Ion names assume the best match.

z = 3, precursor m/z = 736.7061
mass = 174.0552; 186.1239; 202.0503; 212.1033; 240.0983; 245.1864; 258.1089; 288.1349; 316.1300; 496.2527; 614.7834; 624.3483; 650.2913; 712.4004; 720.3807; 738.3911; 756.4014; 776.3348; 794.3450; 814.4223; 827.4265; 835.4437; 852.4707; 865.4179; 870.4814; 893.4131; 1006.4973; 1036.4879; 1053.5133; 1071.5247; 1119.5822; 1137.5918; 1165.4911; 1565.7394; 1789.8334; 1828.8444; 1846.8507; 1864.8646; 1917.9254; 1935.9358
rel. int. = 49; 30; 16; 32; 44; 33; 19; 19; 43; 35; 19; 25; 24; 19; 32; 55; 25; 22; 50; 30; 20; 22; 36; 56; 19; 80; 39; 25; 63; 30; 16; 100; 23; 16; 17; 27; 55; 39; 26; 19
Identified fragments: internal GK at 186.1239; internal NP at 212.1033; b2-H2O at 240.0983; y2 at 245.1864; b2 at 258.1089; internal PW[Dioxidation]-CO at 288.1349; internal PW[Dioxidation] at 316.1300; b5-H2O at 496.2527; b6-H2O at 624.3483; internal PNVDSH at 650.2913; y7 at 712.4004; b7-H2O at 738.3911; b7 at 756.4014; y8 at 827.4265; b8-H2O at 835.4437; b9-H2O at 1053.5133; b9 at 1071.5247; y11-H2O at 1119.5822; y11 at 1137.5918; b14-H2O at 1565.7394; b16-H2O at 1789.8334; b17-H2O at 1846.8507; b17 at 1864.8646
Peptide matches:
1. EQGKAKNPW[Dioxidation]PNVDSHSGVLL (0.40)

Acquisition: The sample was prepared from Caenorhabditis elegans. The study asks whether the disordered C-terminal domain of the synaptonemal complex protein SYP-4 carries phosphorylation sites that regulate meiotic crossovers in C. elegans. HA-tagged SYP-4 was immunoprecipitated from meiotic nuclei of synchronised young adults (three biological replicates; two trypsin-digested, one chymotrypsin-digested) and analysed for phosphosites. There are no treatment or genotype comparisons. Conditions of this sample: strain: syp-4::ha(ie29); gfp::cosa-1(meIs8); genotype: HA-tagged SYP-4, GFP-tagged COSA-1; material: meiotic nuclei from germline; time: young adult (48 hours after L1); medium: peptone-enriched nematode growth medium with E. coli OP50; treatment: bait: anti-HA antibody (SYP-4::HA); extract: anti-HA immunoprecipitation, in-gel digestion. Proteins were digested with chymotrypsin.